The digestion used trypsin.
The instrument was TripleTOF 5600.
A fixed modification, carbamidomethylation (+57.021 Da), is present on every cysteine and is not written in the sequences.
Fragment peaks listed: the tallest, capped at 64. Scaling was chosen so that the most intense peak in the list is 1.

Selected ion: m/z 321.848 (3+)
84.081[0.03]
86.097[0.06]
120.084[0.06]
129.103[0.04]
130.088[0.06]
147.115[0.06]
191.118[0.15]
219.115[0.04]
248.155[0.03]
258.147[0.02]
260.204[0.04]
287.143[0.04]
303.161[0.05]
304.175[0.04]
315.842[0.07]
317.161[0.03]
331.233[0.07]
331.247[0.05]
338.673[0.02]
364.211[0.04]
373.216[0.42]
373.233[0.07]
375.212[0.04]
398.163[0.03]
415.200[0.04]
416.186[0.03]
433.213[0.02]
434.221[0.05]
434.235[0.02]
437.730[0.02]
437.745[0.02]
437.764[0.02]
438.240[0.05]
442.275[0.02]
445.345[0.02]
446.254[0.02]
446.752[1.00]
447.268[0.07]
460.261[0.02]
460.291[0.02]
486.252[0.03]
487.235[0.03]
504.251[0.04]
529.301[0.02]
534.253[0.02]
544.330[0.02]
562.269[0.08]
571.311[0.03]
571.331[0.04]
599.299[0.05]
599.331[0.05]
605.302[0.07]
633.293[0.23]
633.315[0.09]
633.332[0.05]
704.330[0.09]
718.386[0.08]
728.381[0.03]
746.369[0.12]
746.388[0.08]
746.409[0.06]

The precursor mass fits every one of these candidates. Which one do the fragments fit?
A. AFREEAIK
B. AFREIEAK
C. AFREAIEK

Pick A, AFREEAIK. Ion matches (b and y): 9 for A, 7 for B and 6 for C.

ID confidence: secure
Fragment assignments:
imm K-NH3: 84.081
imm L/I: 86.097
imm F: 120.084
y(1)-H2O+: 129.103
y(1)-NH3+: 130.088
y(1)+: 147.115
a(2)+: 191.118
b(2)+: 219.115
internal-FR: 304.175
prec-H2O+++: 315.842
y(3)+: 331.233
y(6)-H2O++: 364.211
y(6)++: 373.216
b(3)+: 375.212
y(7)-H2O++: 437.745
y(7)-NH3++: 438.240
y(7)++: 446.752
b(4)-H2O+: 486.252
b(4)-NH3+: 487.235
b(4)+: 504.251
y(5)-H2O+: 571.311
a(5)+: 605.302
b(5)+: 633.293
b(6)+: 704.330
y(6)-NH3+: 728.381